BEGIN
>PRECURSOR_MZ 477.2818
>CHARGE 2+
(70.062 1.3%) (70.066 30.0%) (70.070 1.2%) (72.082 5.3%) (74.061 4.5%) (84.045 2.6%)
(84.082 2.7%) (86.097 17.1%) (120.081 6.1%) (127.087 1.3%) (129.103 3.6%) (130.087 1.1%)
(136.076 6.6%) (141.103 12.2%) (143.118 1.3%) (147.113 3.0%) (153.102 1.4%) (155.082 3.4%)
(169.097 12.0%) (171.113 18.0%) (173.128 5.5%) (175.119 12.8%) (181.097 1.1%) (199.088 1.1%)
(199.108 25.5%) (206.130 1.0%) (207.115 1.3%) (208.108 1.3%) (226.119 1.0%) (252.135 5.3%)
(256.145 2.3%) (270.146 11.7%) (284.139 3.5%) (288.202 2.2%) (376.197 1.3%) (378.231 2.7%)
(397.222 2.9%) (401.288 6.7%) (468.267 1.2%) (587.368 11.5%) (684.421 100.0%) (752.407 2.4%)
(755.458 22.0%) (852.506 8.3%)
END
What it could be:
* TPAPWLLR: almost certain
Mods: none; Elemental formula: C46H72N12O10; Monoisotopic mass: 952.5494 Da; Precursor error: -0.4 ppm; Explained intensity: 85%; Source protein: CAP-Gly domain-containing protein (SMACR_07211, A0A8S8ZTB6); Residues: 1102-1109; Taxon: Sordaria macrospora; Precursor neutral mass: 952.549 Da; Order not fixed by the main ion series: none
Annotation: 175.12 y1 | 288.20 y2 | 401.29 y3 | 587.37 y4 | 684.42 y5 | 755.46 y6 | 378.23 y6^2 | 852.51 y7 | 199.11 b2 | 270.15 b3 | 181.10 b2-H2O | 252.14 b3-H2O | 74.06 a1 | 171.11 a2 | 141.10 internal PA-CO | 169.10 internal PA | 256.15 internal PW-CO | 284.14 internal PW | 397.22 internal PWL | 70.07 Imm-P | 86.10 Imm-L/I

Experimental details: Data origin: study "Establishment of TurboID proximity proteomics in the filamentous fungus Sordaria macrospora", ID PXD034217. The sample was prepared from Sordaria macrospora. Sample conditions: material: mycelium; medium: Sordaria Westergaard's medium with 50 nM biotin and 40 mg/L arginine; time: 4 days growth; treatment: biotin boost 10 µM, 30 min; extract: biotin affinity purification (Strep-Tactin). Enzymatic digestion was performed using trypsin. Tandem mass spectra were obtained on Q Exactive HF. The software merged each recognised isotope cluster into one peak at charge 1.